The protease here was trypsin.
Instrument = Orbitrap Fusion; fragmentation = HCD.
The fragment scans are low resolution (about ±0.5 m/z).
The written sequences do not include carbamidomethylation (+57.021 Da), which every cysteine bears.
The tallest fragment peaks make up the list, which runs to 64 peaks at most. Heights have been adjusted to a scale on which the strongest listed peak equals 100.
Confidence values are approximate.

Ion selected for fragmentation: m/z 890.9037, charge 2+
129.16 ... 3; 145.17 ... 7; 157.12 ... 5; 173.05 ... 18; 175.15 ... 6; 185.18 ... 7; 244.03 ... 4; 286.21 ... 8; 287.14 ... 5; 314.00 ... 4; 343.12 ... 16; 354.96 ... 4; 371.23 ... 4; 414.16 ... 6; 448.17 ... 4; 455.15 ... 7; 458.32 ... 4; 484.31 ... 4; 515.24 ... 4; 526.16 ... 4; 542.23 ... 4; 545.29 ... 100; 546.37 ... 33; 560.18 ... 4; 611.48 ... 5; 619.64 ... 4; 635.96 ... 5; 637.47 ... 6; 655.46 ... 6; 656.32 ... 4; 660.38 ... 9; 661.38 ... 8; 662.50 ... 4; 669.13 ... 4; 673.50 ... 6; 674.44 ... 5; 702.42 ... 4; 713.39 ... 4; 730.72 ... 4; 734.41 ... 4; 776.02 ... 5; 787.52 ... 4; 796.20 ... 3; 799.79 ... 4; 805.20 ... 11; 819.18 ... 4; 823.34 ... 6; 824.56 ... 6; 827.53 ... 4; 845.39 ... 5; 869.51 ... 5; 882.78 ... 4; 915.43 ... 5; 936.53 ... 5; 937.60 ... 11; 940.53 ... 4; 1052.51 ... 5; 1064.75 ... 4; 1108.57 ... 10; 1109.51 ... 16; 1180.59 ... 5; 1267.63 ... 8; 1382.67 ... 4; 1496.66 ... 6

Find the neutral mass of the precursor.
Neutral mass: 1779.793 Da; formula: (m/z − 1.00728) × 2.

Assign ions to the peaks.
175.15 (y1); 448.17 (y4); 545.29 (y5); 660.38 (y6); 823.34 (y7); 936.53 (y8); 1108.57 (y10); 173.05 (b2); 286.21 (b3); 343.12 (b4); 515.24 (b6); 673.50 (b8); 845.39 (b10); 157.12 (y1-H2O); 655.46 (b8-H2O); 827.53 (b10-H2O); 940.53 (b11-H2O); 145.17 (a2); 702.42 (a9); 805.20 (y16++ or y7-H2O); 546.37 (y5 13C)

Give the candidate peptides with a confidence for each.
TAIGGDSAGDLYDPGSER
Match probability: 0.99